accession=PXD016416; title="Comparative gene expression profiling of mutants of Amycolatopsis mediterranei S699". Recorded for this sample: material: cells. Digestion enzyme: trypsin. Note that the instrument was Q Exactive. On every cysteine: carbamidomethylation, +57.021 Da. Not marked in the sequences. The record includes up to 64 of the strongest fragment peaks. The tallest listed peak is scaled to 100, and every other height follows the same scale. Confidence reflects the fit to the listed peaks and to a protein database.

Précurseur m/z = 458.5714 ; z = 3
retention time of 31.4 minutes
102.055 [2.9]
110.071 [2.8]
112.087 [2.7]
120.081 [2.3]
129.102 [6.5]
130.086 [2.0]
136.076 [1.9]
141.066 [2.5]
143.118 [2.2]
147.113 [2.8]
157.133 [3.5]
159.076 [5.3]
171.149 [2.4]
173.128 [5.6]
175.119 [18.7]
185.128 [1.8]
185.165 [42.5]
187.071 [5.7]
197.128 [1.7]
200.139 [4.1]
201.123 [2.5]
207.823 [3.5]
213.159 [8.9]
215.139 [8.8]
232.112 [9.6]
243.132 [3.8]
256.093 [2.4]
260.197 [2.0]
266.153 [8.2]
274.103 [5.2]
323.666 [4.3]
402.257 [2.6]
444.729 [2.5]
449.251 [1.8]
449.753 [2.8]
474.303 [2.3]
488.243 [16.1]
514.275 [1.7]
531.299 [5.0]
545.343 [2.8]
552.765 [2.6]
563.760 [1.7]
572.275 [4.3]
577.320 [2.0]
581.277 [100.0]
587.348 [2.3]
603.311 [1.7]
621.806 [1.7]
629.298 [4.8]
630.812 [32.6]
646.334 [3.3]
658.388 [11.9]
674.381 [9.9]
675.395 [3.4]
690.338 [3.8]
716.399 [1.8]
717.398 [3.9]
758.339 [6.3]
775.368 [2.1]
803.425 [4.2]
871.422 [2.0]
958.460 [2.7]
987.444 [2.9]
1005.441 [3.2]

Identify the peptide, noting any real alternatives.
1. IVGESLEDEARR (confident)

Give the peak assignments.
102.055 [imm E], 112.087 [imm R-NH3], 159.076 [GE-CO internal], 173.128 [SL-CO internal], 175.119 [y1], 185.165 [a2], 187.071 [GE internal], 201.123 [SL internal], 213.159 [b2], 215.139 [LE-CO internal], 243.132 [LE internal], 256.093 [GES-H2O internal], 266.153 [y4^2+], 274.103 [GES internal], 323.666 [y5^2+], 402.257 [y3], 444.729 [y7^2+], 488.243 [y8^2+], 514.275 [y4-NH3], 531.299 [y4], 552.765 [y9^2+], 572.275 [y10-H2O^2+], 581.277 [y10^2+], 621.806 [y11-H2O^2+], 629.298 [y5-NH3], 630.812 [y11^2+], 758.339 [y6-NH3], 775.368 [y6], 871.422 [y7-NH3], 958.460 [y8-NH3]

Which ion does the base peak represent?
The peak at m/z 581.277 comes from y10^2+, that is, the last 10 residues (GESLEDEARR), charge 2+.